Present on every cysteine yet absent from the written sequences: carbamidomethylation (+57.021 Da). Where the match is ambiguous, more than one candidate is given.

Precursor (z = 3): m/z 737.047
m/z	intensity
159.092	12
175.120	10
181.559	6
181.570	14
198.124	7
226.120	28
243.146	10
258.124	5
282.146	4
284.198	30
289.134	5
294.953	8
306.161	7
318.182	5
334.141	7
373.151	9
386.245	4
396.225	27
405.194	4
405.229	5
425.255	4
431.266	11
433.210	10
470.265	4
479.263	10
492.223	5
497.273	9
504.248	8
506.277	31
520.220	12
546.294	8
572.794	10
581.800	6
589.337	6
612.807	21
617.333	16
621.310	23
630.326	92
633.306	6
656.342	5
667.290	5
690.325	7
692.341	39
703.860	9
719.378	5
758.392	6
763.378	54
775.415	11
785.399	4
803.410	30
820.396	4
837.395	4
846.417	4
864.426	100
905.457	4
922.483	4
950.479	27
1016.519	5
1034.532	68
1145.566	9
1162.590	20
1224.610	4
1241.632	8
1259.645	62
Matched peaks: 175.120 y(1) +R, 306.161 y(2) +M, 405.229 y(3) +V, 506.277 y(4) +T, 621.310 y(5) +D, 692.341 y(6) +A, 763.378 y(7) +A, 864.426 y(8) +T, 1034.532 y(9) +K[Acetyl], 1162.590 y(10) +Q, 581.800 y(10)++, 1259.645 y(11) +P, 630.326 y(11)++, 703.860 y(12)++ +F, 284.198 b(2) +LK[Acetyl], 431.266 b(3) +F, 546.294 b(4) +D, 617.333 b(5) +A, 803.410 b(6) +W, 950.479 b(7) +F, 289.134 y(2)-NH3, 846.417 y(8)-H2O, 1016.519 y(9)-H2O, 1145.566 y(10)-NH3, 572.794 y(10)-H2O++, 1241.632 y(11)-H2O, 785.399 b(6)-H2O, 589.337 a(5), 775.415 a(6), 922.483 a(7), 198.124 internal PQ-CO, 226.120 internal PQ, 258.124 internal AW, 318.182 internal K[Acetyl]F, 334.141 internal FDA, 373.151 internal DAW, 396.225 internal PQK[Acetyl], 405.194 internal AWF, 433.210 internal K[Acetyl]FD, 497.273 internal PQK[Acetyl]T, 504.248 internal K[Acetyl]FDA, 520.220 internal FDAW, 159.092 imm W
Proposed peptide: LK[Acetyl]FDAWFPQK[Acetyl]TAADTVMR, 90%
Elemental formula: C102H153N25O28S; Intensity explained: 86%; Backbone bonds with an ion: 16 of 17; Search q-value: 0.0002; Protein's organism: Saccharomyces cerevisiae; Precursor neutral mass: 2208.119 Da; Order taken from the database: L1-K2

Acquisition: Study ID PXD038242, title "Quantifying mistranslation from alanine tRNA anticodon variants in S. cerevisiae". Source species: Saccharomyces cerevisiae. Sample details: material: cells; medium: medium lacking leucine and uracil. Digestion protease: trypsin. The fragmentation method was HCD, and the measurements were made on Orbitrap Eclipse.